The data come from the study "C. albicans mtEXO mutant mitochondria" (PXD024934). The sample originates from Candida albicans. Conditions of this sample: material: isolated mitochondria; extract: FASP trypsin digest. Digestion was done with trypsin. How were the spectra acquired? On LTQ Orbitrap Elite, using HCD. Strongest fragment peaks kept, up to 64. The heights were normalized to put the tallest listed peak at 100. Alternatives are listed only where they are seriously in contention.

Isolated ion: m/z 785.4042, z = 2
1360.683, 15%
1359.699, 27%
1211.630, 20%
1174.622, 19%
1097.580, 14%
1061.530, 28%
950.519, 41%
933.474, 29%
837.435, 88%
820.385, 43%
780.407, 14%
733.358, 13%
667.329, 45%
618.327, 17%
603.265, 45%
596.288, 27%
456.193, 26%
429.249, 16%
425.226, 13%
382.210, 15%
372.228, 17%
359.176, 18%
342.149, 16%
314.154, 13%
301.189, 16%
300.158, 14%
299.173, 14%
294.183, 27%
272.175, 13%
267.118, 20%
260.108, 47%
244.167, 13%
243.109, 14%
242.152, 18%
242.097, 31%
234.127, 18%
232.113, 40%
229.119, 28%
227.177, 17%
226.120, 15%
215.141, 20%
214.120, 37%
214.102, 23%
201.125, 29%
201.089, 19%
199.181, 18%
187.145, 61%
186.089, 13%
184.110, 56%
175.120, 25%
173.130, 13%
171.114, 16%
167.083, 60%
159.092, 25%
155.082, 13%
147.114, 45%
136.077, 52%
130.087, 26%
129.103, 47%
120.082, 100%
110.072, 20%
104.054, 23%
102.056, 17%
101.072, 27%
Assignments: y1 +K 147.11 | y2 +F 294.18 | y3 +M 425.23 | y5 +GN 596.29 | y6 +A 667.33 | y7 +I 780.41 | y8 +G 837.44 | y9 +I 950.52 | y10 +F 1097.58 | y11 +N 1211.63 | b2 +QM 260.11 | b3 +V 359.18 | y1-H2O 129.10 | y1-NH3 130.09 | b2-H2O 242.10 | b3-NH3 342.15 | b4-NH3 456.19 | b5-NH3 603.27 | a1 101.07 | a2 232.11 | internal-IG 171.11 | internal-VN 214.12 | internal-GIA 242.15 | internal-AGN 243.11 | internal-GIAG 299.17 | imm. M 104.05 | imm. F 120.08
Possible sequences:
1) QMVNFIGIAGNMFK	99%
Mods: none; Calculated monoisotopic mass: 1568.7843 Da; Share of listed intensity explained: 50%; Bonds covered: 11 of 13; Protein: Aspartokinase (HOM3, A0A1D8PMB8); Species: Candida albicans; Measured neutral mass: 1568.794 Da